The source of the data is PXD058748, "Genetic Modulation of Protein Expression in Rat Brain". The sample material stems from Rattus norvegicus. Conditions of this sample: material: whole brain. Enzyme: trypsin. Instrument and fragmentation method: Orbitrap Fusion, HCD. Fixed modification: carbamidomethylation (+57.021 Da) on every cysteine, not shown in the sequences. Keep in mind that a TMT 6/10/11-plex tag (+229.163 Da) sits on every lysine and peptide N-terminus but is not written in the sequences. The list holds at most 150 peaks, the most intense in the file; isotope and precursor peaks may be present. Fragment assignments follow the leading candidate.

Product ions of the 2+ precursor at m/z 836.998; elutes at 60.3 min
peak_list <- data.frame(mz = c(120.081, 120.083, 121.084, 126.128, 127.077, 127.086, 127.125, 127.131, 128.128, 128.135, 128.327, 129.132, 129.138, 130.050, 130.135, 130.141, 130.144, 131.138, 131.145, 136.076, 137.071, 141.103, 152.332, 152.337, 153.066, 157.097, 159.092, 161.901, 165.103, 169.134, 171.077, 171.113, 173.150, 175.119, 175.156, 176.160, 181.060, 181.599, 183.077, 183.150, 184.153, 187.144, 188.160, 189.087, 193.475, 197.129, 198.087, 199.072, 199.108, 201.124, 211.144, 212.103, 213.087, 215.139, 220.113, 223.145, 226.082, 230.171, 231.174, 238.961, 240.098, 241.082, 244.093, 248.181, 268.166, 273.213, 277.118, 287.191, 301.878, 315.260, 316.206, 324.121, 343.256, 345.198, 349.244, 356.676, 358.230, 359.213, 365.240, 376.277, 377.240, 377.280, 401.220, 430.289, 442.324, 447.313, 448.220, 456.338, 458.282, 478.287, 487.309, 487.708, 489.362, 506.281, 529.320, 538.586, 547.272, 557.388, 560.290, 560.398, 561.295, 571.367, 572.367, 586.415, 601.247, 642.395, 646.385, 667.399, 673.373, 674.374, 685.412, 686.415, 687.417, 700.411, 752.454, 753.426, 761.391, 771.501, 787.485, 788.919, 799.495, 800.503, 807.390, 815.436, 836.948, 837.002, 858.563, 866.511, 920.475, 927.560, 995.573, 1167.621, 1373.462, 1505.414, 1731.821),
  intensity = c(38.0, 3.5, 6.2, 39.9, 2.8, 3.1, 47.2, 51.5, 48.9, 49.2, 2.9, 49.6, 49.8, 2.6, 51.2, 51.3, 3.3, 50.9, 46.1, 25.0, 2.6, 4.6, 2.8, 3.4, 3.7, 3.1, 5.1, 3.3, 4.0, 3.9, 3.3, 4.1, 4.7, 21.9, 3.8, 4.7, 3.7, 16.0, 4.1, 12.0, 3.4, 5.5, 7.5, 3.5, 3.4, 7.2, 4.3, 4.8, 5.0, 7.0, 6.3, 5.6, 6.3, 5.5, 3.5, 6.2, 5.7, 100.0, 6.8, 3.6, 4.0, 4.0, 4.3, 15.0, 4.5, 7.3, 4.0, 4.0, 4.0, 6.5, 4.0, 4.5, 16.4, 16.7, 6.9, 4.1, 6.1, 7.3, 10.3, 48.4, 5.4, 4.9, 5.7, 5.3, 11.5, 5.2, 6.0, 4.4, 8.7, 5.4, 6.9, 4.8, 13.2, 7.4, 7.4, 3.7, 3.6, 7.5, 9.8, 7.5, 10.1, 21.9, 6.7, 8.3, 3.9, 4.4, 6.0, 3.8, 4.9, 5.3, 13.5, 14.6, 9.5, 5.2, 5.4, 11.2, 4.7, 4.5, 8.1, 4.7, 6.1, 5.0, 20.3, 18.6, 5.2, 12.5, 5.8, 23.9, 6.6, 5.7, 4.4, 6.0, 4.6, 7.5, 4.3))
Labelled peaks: intact tag (230.171), reporter (127.131), reporter (130.141), reporter (130.135), reporter (131.138), reporter (129.138), reporter (129.132), reporter (128.135), reporter (128.128), y1 (376.277), reporter (127.125), reporter (131.145), reporter (126.128), b3 (571.367), b5 (815.436), b1 (345.198), y2 (489.362), prec^2+ (837.002), b2 (458.282), y3 (560.398), intact tag isotope (231.174), b3 isotope (572.367), b9-17 (1167.621), y6 (858.563), a2 (430.289), b4 (700.411), y1 isotope (377.280), reporter (130.144)
Putative peptide: DLLEDLGQALK
How sure: 99%
Modifications: only the fixed ones
Elemental formula: C69[13C]8H131N15[15N]2O23
Calculated mass: 1671.9813 Da
Share of listed intensity explained: 53%
Cleavages seen: 8 of 10
From protein: Cystathionine gamma-lyase (Cth, P18757)
Protein positions: 384-394
Species: Rattus norvegicus
Stretches of unproven order: L6-Q8